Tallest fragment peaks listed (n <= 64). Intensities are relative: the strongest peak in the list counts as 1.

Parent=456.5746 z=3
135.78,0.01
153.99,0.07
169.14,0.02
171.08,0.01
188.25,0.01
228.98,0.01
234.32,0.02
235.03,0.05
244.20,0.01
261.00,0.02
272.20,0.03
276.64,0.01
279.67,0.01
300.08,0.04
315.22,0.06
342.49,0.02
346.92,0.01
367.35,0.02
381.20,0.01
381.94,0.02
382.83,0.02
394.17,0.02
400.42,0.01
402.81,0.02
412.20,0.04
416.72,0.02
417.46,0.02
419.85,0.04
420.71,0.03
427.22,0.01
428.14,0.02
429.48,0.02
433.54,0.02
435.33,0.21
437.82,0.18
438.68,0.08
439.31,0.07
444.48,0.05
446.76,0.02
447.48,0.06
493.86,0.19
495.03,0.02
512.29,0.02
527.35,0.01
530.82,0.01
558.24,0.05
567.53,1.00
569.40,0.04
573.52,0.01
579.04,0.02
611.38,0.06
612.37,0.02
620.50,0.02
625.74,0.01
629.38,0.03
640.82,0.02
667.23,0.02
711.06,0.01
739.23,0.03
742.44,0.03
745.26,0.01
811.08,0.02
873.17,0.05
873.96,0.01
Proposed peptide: SM(ox)FLMLAPKADK (99%)
Elemental formula: C61H102N14O17S2 | Monoisotopic mass: 1366.6989 Da | Precursor mass error: +2.3 ppm | Share of listed intensity explained: 45% | Bond coverage: 6 of 11 | Source protein: Translation initiation factor IF-3 (infC, A0A2T5IQY1) | Location: 156-167 | Observed mass: 1366.702 Da
Annotation:
b2	235.03
y9 2+	493.86
y5	558.24
y10 2+	567.53
y6	629.38
y11 2+	640.82
b6	739.23
y7	742.44

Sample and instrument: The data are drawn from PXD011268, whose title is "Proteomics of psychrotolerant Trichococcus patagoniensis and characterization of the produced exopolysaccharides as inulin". The sample is from Trichococcus patagoniensis. The sample: strain: DSM 18806T; material: cells; treatment: growth at 30 °C; extract: French press lysate, in-gel tryptic digest; fraction: gel slice d. Proteins were cut into peptides with trypsin. Tandem mass spectra were obtained on LTQ Orbitrap by means of CID fragmentation. Fragments were measured at unit resolution, so match them within 0.5 m/z.